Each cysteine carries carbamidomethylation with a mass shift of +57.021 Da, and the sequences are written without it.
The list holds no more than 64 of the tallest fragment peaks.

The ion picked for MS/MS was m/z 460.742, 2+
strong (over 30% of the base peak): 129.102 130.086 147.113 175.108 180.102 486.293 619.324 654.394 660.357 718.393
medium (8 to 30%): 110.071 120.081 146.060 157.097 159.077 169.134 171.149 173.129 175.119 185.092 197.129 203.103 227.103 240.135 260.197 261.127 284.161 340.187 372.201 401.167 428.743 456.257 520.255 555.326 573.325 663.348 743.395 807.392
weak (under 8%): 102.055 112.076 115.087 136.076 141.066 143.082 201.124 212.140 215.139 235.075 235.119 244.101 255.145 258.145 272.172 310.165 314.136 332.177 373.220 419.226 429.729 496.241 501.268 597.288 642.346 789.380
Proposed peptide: LM(+15.99)SSPELK (99%)
Molecular formula: C39H69N9O14S
Share of listed intensity explained: 39%
Bonds covered: 6 of 7
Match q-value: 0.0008
Precursor neutral mass: 919.469 Da
Residues whose order the peaks leave open: P5-E6
Marked peaks:
y6 660.357
y4 486.293
y1-NH3 130.086
y1-H2O 129.102
y1 147.113
y2 260.197
y7 807.392
y7-CH4SO 743.395
b3-CH4SO 284.161
b2 261.127
prec-CH4SO++ 428.743
internal PEL 340.187
y5 573.325
b2-CH4SO 197.129
internal SSPE 401.167
b6-CH4SO 597.288
Imm-E 102.055
y7-H2O 789.380
y6-H2O 642.346
internal SPE 314.136

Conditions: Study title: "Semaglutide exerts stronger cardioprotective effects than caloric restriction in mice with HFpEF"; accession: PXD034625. In terms of species, the sample is from Mus musculus. Recorded for this sample: material: blood plasma. Cleavage enzyme: trypsin. Spectra were acquired by HCD fragmentation.